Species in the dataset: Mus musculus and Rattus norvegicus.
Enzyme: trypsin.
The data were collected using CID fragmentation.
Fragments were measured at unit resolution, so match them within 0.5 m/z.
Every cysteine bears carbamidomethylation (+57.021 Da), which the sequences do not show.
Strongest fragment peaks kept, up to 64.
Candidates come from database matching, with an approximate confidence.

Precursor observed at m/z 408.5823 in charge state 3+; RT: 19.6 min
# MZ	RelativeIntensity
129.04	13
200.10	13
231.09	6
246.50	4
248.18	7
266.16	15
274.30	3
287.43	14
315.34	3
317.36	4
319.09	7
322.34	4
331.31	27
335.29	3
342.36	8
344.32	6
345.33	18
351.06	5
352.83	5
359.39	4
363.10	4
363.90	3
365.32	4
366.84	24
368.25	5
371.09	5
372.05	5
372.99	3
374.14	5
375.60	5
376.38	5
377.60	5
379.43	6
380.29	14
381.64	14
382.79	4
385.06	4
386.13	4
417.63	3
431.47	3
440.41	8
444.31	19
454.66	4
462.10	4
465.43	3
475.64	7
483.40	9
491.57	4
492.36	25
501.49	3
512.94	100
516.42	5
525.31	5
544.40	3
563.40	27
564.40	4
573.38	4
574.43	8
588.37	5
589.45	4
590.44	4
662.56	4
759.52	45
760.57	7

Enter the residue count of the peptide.
The peptide has 11 residues.

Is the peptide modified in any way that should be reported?
None to report.

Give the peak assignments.
y2 274.30
y3 345.33
y4 492.36
y5 563.40
y7 759.52
y7^2 380.29
y8^2 444.31
y9^2 512.94
y9^3 342.36
b2 200.10
b4 465.43
b6^2 331.31
b7^2 366.84
b5-H2O 544.40
y5+i 564.40
y7+i 760.57

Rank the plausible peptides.
  AKHKPVAFAVR	very strong, 99%

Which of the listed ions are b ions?
b2, b4, b6 and b7.

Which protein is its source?
Voltage-dependent L-type calcium channel subunit beta-3 (Cacnb3, P54285, Mus musculus), residues 55 to 65 (not unique: other genes encoding it, 1).

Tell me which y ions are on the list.
y2, y3, y4, y5, y7, y8 and y9.